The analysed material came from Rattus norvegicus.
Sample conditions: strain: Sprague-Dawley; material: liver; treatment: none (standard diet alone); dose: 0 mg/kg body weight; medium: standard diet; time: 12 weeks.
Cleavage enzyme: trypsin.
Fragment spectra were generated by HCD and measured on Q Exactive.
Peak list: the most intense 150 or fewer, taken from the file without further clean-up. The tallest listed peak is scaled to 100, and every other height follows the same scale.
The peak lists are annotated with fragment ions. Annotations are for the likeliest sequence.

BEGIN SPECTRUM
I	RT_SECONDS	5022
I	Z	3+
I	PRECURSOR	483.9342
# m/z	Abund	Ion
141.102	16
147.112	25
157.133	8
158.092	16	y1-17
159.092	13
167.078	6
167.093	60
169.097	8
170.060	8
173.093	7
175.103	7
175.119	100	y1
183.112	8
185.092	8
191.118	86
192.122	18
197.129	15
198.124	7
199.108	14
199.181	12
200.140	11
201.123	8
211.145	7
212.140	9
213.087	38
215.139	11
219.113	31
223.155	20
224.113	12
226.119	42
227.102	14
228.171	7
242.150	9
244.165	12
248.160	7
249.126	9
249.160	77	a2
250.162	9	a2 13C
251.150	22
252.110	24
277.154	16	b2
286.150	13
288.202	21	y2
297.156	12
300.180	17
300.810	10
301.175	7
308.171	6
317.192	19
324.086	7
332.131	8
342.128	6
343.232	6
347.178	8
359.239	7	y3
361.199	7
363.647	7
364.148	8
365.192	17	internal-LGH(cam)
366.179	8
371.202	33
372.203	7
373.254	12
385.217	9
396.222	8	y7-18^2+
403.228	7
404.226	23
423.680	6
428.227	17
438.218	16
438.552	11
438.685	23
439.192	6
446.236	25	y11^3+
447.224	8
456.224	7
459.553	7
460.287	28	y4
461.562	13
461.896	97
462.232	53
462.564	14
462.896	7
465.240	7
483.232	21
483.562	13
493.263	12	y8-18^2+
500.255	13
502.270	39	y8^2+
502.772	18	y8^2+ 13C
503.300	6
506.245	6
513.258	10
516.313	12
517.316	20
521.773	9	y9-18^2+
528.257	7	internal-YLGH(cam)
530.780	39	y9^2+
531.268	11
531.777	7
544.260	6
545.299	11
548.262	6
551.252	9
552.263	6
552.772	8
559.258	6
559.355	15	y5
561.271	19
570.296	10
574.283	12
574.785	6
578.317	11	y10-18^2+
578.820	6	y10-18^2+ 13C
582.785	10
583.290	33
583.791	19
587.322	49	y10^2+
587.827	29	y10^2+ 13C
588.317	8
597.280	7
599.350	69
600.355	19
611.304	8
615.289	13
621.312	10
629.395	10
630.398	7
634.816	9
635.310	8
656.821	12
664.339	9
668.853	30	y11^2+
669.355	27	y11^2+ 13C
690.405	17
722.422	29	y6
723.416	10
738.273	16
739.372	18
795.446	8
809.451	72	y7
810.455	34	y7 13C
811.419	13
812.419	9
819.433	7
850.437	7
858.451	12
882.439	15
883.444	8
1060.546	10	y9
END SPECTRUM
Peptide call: LYLGH(cam)SYVTAIR, probability 90%
Modifications: carbamidomethylation on H5 | Chemical formula: C67H104N18O18 | Error: +2.2 ppm | Bond coverage: 11 of 11 | Residues whose order the peaks leave open: none